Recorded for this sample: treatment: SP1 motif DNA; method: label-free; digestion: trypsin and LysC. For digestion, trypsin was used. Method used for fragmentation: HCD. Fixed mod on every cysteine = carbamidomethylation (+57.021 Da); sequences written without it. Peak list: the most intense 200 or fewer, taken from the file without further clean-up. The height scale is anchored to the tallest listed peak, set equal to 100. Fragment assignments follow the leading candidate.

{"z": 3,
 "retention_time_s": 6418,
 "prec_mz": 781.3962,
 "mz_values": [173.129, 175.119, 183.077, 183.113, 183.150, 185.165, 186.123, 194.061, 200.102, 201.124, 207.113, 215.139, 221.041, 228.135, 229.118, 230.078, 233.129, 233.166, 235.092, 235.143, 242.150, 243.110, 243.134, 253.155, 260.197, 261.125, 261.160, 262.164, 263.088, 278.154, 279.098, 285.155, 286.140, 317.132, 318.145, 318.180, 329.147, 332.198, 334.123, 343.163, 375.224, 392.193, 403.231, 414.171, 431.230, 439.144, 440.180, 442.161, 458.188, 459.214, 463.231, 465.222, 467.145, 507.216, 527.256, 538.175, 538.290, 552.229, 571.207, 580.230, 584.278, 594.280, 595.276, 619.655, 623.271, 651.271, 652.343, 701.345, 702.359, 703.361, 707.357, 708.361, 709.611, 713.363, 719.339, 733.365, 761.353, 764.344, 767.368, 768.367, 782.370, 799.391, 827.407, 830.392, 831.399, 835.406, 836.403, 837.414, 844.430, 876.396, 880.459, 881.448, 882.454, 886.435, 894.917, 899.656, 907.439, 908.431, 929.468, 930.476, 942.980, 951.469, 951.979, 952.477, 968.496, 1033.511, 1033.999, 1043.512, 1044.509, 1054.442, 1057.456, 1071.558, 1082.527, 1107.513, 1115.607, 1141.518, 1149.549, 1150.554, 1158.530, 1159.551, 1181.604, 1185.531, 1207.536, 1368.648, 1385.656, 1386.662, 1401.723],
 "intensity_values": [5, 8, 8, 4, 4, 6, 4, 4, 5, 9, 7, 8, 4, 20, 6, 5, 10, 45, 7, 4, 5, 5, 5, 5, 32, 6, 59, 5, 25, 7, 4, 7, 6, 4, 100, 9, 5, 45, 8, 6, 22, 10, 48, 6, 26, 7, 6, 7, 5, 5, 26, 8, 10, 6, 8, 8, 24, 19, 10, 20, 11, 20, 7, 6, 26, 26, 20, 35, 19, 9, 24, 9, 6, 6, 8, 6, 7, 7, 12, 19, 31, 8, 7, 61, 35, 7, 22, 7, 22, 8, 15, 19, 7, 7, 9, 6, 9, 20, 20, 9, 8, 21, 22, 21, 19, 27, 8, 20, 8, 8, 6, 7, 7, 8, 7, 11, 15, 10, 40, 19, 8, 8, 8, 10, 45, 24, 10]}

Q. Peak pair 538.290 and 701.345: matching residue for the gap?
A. The observed gap, 163.055, agrees with the residue mass of tyrosine (Y), 163.063.

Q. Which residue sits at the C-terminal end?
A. Lysine (K)

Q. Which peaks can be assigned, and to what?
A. 260.197 is y2 +IK | 375.224 is y3 +D | 538.290 is y4 +Y | 701.345 is y5 +Y | 830.392 is y6 +E | 929.468 is y7 +V | 1043.512 is y8 +N | 1158.530 is y9 +D | 1385.656 is y12 +GGL | 835.406 is y15++ +NGL | 261.160 is b2 +IF | 332.198 is b3 +A | 844.430 is b9 | 1071.558 is b12 +LGG | 827.407 is b9-NH3 | 233.166 is a2 | 228.135 is internal AVG | 243.110 is internal GGQ | 285.155 is internal NGL | 286.140 is internal GLD | 318.180 is internal FAV | 329.147 is internal DNV | 343.163 is internal LDN | 442.161 is internal YYD | 458.188 is internal DNVE | 571.207 is internal EYYD | 262.164 is b2 M+1 | 831.399 is y6 M+1 | 930.476 is y7 M+1 | 1044.509 is y8 M+1 | 1386.662 is y12 M+1

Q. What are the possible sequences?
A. {"IFAVGGQNGLGGLDNVEYYDIK": 0.99}

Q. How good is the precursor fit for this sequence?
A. The calculated value is m/z 781.3936, and the resulting error is +3.3 ppm.

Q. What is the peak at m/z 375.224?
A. For m/z 375.224, the assignment is y3: the last 3 residues (DIK), charge 1+.

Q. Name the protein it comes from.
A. Kelch-like protein 7 (KLHL7, Q8IXQ5), residues 483 to 504.

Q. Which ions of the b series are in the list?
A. b2, b3, b9 and b12.